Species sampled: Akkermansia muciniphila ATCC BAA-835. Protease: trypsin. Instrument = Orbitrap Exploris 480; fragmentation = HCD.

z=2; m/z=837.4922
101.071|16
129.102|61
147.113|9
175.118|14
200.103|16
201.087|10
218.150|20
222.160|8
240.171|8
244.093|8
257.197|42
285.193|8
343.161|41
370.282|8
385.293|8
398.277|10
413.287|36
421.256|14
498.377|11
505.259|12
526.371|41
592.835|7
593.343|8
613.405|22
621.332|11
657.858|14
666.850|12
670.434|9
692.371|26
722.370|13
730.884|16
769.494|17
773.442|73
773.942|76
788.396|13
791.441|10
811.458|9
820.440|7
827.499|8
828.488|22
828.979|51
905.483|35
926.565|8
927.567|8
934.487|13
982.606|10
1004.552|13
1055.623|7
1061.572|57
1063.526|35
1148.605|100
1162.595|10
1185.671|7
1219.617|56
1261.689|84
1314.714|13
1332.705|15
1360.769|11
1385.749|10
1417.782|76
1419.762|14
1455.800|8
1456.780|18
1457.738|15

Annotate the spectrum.
175.118 -> y1 +R, 421.256 -> y3 +VF, 621.332 -> y5 +AE, 692.371 -> y6 +A, 791.441 -> y7 +V, 905.483 -> y8 +N, 1004.552 -> y9 +V, 1061.572 -> y10 +G, 1148.605 -> y11 +S, 1261.689 -> y12 +L, 1360.769 -> y13 +V, 1417.782 -> y14 +G, 773.442 -> y15²⁺ +K, 257.197 -> b2 +KK, 413.287 -> b4 +GV, 526.371 -> b5 +L, 613.405 -> b6 +S, 769.494 -> b8 +GV, 982.606 -> b10 +NV, 240.171 -> b2-NH3, 385.293 -> a4, 498.377 -> a5, 828.488 -> precursor-H2O²⁺, 828.979 -> precursor-NH3²⁺, 201.087 -> AE internal, 285.193 -> KGV internal, 398.277 -> KGVL internal, 773.942 -> y15²⁺+i

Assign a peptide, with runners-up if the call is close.
1. KKGVLSGVNVAAEVFR (confidence 99%)

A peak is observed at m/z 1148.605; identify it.
m/z 1148.605 is due to y11, that is, the last 11 residues (SGVNVAAEVFR), charge 1+.